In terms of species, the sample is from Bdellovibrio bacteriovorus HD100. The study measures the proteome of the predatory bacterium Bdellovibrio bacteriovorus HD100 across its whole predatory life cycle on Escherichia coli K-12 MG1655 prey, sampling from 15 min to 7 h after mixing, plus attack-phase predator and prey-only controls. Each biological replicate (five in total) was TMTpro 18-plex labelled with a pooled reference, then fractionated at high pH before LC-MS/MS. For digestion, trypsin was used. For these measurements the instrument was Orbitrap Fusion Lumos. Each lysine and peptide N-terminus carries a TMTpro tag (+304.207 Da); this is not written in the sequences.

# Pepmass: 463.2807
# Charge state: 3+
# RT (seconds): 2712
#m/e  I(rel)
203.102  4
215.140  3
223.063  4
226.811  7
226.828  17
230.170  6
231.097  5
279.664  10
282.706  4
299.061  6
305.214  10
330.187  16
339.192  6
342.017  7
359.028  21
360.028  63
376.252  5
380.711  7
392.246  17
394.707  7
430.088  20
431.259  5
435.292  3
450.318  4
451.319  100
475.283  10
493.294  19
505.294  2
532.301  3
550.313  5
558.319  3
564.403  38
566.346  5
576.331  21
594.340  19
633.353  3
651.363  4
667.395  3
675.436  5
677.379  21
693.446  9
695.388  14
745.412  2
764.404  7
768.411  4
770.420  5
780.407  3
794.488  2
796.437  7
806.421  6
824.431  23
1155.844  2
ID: STTTELK [0.99]
Elemental formula: C48[13C]14H108N10[15N]4O20
Share of listed intensity explained: 57%
Protein: Outer membrane protein beta-barrel domain-containing protein (Bd3061, Q6MIT7)
Residues: 172-178
Stretches of unproven order: none
Identified fragments: 451.319 -> y1 | 564.403 -> y2 | 282.706 -> y2 2+ | 693.446 -> y3 | 794.488 -> y4 | 392.246 -> b1 | 493.294 -> b2 | 594.340 -> b3 | 695.388 -> b4 | 824.431 -> b5 | 675.436 -> y3-H2O | 475.283 -> b2-H2O | 576.331 -> b3-H2O | 677.379 -> b4-H2O | 806.421 -> b5-H2O | 566.346 -> a3 | 667.395 -> a4 | 796.437 -> a5 | 203.102 -> internal TT | 231.097 -> internal TE | 305.214 -> intact tag